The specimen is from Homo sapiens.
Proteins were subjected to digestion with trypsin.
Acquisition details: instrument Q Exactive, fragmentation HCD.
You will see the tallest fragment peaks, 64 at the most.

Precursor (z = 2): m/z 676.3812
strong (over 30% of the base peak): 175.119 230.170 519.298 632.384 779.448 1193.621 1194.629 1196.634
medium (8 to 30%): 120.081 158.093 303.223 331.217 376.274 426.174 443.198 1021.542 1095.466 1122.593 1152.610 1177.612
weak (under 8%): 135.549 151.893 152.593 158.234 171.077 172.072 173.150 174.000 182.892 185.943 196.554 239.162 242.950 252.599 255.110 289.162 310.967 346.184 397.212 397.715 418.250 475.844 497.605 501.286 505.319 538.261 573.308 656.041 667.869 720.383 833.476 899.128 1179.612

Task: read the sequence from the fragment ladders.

Neutral precursor mass: 1350.748 Da, from m/z 676.3812 at charge 2+.

y ladder (C-terminus first), start = water + proton (19.018):
y1 175.119: +156.101 = R
y2 289.162: +114.043 = N
y3 346.184: +57.022 = G
y5 573.308: +227.124 = perhaps A + R, or L/I + N, or Q + V (order unknown)
y6 720.383: +147.075 = F
y? 1021.542: +301.159 = a stretch that the mass alone does not identify
Last y -> MH+ (whole peptide): 330.21 = T with the terminal +229.16

b series read N-terminus first; origin at a proton (1.007):
b1 331.217: +330.210 = T with the terminal +229.16
b2 418.250: +87.033 = S
b3 519.298: +101.048 = T
b4 632.384: +113.086 = L/I
b5 779.448: +147.064 = F

The steps fix (tmt)-TSTLF[gap 227.124]GNR, where a mass stands for residues that they leave open. Mass does not tell L from I, so L stands for either.

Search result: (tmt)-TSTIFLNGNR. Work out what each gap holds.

LN accounts for the 227.124 gap (calc. 227.127).
The peptide's calculated mass is 1350.746 Da.

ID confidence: secure, 99%
Matched peaks:
  175.119 y1+
  289.162 y2+
  346.184 y3+
  573.308 y5+
  720.383 y6+
  1021.542 y9+
  331.217 b1+
  418.250 b2+
  519.298 b3+
  632.384 b4+
  779.448 b5+
  158.093 y1-NH3+
  443.198 y4-NH3+
  501.286 b3-H2O+
  303.223 a1+
  667.869 precursor-NH3++
  120.081 imm. F
  230.170 cleaved tag